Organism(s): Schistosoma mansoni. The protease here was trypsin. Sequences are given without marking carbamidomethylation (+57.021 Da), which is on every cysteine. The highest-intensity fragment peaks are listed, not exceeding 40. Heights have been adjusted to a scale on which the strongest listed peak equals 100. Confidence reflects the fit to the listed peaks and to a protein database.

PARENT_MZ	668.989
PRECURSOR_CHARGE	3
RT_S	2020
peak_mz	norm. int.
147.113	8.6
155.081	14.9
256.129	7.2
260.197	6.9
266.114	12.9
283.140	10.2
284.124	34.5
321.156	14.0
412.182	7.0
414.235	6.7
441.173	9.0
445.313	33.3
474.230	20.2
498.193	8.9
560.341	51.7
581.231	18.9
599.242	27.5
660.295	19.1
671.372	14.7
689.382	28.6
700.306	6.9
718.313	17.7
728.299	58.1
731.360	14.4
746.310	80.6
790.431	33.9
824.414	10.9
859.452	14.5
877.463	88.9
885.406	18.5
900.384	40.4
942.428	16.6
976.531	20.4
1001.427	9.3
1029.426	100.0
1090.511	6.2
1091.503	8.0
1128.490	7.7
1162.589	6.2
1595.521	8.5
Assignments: 147.113: y1 +K | 260.197: y2 +L | 445.313: y4 +GK | 560.341: y5 +N[+0.9840] | 689.382: y6 +E | 790.431: y7 +T | 877.463: y8 +S | 976.531: y9 +V | 1162.589: y11 +GE | 441.173: b4 | 498.193: b5 +G | 599.242: b6 +T | 746.310: b7 +F | 900.384: b9 +PG | 1029.426: b10 +E | 1128.490: b11 +V | 671.372: y6-18 | 859.452: y8-18 | 581.231: b6-18 | 728.299: b7-18 | 718.313: a7 | 1001.427: a10 | 155.081: int(PG) | 266.114: int(PGE-18) | 284.124: int(PGE) | 414.235: int(N[+0.9840]GKL)
Best candidate: DSTHGTFPGEVSTEN[+0.9840]GKLK
Est. probability: 0.35